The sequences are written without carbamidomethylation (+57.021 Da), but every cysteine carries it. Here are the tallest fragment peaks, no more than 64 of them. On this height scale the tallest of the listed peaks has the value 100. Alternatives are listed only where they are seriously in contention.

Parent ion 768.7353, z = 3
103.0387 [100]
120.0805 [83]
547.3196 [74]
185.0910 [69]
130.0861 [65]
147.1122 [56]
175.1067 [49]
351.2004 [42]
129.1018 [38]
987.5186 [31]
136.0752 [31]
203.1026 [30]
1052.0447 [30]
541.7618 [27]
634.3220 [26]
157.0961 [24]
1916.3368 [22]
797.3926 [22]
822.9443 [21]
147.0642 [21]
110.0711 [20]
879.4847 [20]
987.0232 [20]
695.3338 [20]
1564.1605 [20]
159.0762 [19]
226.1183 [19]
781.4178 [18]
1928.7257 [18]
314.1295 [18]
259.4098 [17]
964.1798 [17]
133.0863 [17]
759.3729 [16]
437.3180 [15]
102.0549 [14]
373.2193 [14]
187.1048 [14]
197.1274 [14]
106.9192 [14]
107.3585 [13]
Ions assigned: {"E immonium": 102.0549, "H immonium": 110.0711, "F immonium": 120.0805, "y(1)-H2O": 129.1018, "y(1)-NH3": 130.0861, "y(1)": 147.1122, "internal-VG": 157.0961, "internal-AS": 159.0762, "a(2)": 175.1067, "b(2)-H2O": 185.0910, "internal-PV": 197.1274, "b(2)": 203.1026, "b(3)-H2O": 314.1295, "y(3)": 351.2004, "b(9)++": 541.7618, "y(5)": 547.3196, "y(7)": 781.4178, "y(15)++": 822.9443, "y(16)++": 879.4847, "y(18)++": 987.0232, "y(18)++ isotope": 987.5186}
Interpretation: TTESQLHRELASGLSFPVGFK (high, 99%)
Chemical formula: C103H162N28O32
Precursor mass error: -3.0 ppm
Protein: Phospho-2-dehydro-3-deoxyheptonate aldolase (DASC09_002700, A0AAV5QEU8)
Location: 180-200
Neutral mass: 2303.184 Da
Stretches of unproven order: S4-Q5, H7-E9, L10-L14, S15-F16, P17-V18, G19-F20

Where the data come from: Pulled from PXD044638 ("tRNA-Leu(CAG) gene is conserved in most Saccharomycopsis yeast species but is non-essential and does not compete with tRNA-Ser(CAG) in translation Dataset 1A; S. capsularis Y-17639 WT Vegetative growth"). organism=Saccharomycopsis capsularis. The sample: strain: NRRL Y-17639; genotype: wild type; material: cells; medium: YPD agar; time: vegetative growth, 3 days. The peptides result from digestion with trypsin. Spectra were acquired by HCD fragmentation; the instrument was Q Exactive.